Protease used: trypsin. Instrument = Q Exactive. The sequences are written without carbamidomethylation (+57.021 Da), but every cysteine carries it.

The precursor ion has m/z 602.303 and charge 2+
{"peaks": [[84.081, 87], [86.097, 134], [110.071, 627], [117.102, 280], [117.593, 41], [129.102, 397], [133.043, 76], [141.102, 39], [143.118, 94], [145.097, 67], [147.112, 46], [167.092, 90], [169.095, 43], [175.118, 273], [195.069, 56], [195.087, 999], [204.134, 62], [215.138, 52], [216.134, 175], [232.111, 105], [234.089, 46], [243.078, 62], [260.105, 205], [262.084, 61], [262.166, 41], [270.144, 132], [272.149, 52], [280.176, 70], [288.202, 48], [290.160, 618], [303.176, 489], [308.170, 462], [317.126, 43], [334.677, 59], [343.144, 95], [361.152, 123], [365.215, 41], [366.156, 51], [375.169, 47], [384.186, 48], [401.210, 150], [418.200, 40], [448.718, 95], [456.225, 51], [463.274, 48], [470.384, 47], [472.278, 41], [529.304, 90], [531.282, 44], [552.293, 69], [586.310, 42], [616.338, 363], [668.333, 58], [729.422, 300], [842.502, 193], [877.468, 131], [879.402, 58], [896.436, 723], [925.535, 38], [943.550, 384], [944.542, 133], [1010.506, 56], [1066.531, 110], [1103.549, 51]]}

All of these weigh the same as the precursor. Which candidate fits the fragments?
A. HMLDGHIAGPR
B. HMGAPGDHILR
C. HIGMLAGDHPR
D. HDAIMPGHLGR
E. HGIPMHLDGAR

Candidate E, HGIPMHLDGAR.

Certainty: 99%
Annotated peaks: 86.097 immonium L/I | 110.071 immonium H | 167.092 a2 | 175.118 y1 | 195.087 b2 | 280.176 a3 | 290.160 b3-H2O | 303.176 y3 | 308.170 b3 | 334.677 y6^2 | 366.156 PMH internal | 418.200 y4 | 448.718 y8^2 | 531.282 y5 | 668.333 y6 | 879.402 y8-NH3 | 896.436 y8 | 1066.531 y10
Probably co-isolated: VCTLLSKPER (2+), giving 260.105 b2 | 361.152 b3 | 401.210 y3 | 529.304 y4 | 616.338 y5 | 729.422 y6 | 842.502 y7 | 943.550 y8